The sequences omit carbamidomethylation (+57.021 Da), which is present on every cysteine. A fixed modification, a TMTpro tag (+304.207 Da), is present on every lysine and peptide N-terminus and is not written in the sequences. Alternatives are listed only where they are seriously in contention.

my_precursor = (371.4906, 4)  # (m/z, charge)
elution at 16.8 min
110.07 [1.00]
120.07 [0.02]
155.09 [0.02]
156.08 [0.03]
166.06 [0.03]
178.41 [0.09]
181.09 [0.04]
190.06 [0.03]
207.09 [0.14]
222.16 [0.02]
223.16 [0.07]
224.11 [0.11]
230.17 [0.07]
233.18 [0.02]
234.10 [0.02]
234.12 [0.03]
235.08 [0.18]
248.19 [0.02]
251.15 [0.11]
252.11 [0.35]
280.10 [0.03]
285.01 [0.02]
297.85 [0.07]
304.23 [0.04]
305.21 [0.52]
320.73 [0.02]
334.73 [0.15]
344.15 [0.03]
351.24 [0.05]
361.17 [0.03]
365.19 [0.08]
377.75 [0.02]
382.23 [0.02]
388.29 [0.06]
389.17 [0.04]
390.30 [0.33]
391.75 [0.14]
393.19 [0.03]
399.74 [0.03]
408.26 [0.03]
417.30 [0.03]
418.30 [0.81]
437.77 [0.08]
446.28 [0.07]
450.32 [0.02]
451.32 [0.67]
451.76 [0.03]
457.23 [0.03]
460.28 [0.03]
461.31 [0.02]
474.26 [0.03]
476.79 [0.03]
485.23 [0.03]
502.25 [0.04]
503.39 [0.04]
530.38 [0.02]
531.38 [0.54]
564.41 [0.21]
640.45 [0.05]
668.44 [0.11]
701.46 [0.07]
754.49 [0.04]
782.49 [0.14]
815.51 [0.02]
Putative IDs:
* LLHNHLK: almost certain, 99%
Mods: only the fixed ones; Monoisotopic mass: 1481.9328 Da; Error: +0.4 ppm; Intensity explained: 80%; Cleavages seen: 6 of 6; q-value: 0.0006; Protein: CLIP-associating protein 1 (CLASP1, Q7Z460); Measured neutral mass: 1481.933 Da; Order not fixed by the main ion series: none
Assigned peaks: 451.32 y1, 564.41 y2, 701.46 y3, 351.24 y3²⁺, 815.51 y4, 408.26 y4²⁺, 476.79 y5²⁺, 418.30 b1, 531.38 b2, 668.44 b3, 334.73 b3²⁺, 782.49 b4, 391.75 b4²⁺, 460.28 b5²⁺, 399.74 y4-NH3²⁺, 451.76 b5-NH3²⁺, 390.30 a1, 503.39 a2, 640.45 a3, 754.49 a4, 223.16 internal LH-CO, 224.11 internal HN-CO, 251.15 internal LH, 252.11 internal HN, 365.19 internal LHN, 389.17 internal HNH, 502.25 internal LHNH, 110.07 imm(H), 305.21 tag ion

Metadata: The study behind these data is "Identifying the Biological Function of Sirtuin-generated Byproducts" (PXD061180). Sample from Homo sapiens. Conditions of this sample: strain: HCT116; material: cell lysate; extract: soluble fraction after 48-58 °C heat gradient; multiplexed treatments: water control, O-acetyl-ADP-ribose, ADP-ribose, nicotinamide, NAD, AMP (1 mM each). The proteins had been digested by trypsin. Instrument: Orbitrap Fusion Lumos, HCD.